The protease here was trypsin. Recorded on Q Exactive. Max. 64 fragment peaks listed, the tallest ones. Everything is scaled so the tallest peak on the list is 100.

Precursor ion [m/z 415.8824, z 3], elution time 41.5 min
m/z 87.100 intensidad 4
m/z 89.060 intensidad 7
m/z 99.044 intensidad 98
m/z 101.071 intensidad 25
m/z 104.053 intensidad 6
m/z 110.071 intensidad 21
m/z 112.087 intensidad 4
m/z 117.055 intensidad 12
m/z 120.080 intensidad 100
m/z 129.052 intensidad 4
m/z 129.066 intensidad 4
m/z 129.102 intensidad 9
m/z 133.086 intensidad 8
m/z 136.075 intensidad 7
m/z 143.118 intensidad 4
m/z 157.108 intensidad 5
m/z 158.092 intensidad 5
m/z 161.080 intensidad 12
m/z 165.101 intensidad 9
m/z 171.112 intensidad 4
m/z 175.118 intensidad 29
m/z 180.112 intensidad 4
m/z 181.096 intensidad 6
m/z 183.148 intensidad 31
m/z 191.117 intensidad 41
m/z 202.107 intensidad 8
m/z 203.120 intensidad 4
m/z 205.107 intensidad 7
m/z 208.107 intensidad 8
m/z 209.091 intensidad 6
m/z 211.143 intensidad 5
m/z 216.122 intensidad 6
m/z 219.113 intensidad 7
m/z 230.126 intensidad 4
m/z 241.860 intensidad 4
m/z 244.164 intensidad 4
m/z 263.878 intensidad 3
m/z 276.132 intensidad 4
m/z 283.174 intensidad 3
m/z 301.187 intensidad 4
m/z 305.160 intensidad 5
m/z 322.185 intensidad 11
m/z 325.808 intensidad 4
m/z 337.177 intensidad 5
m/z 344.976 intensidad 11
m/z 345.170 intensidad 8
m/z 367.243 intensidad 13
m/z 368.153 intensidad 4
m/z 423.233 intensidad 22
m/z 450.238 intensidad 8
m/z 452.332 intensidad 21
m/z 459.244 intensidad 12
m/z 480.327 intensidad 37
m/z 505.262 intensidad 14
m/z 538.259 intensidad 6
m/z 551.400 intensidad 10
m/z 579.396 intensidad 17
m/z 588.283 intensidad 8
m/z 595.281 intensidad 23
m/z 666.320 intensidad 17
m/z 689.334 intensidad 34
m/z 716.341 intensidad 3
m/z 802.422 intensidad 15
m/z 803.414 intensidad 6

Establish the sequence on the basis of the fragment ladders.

The neutral mass of the precursor (m/z 415.8824, 3+) is 1244.625 Da.

Take water plus a proton (19.018) as the start and read the y series from the C-terminus:
y1 175.118: +156.100 = R
y2 322.185: +147.067 = F
y3 459.244: +137.059 = H
y4 588.283: +129.039 = E
y5 689.334: +101.051 = T
y6 802.422: +113.088 = L/I
Beyond the last y ion, up to the whole peptide (MH+): 443.21 = unidentified residues

These steps get as far as [gap 443.21]LTEHFR, leaving the gaps open. L = Leu or Ile.

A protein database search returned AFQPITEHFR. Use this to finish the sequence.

443.21 Da is AFQP, whose residues add up to 443.217.
Whole peptide: calculated 1244.630 Da, measured 1244.625.

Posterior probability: 0.99
Fragment ions:
- imm Q, 101.071
- imm H, 110.071
- imm R-NH3, 112.087
- imm F, 120.080
- y1-H2O, 157.108
- y1-NH3, 158.092
- y1, 175.118
- a2, 191.117
- b2, 219.113
- y3++, 230.126
- y2-NH3, 305.160
- y2, 322.185
- y5++, 345.170
- internal TEH, 368.153
- y7++, 450.238
- y3, 459.244
- y8-H2O++, 505.262
- y4, 588.283
- y5, 689.334
- y6, 802.422
Further peaks fit a co-eluting peptide: RPLLVAGDTFR/3 at m/z 415.57, with b3 367.243, y3 423.233, b4 480.327, y4 538.259, b5 579.396, y5 595.281, y6 666.320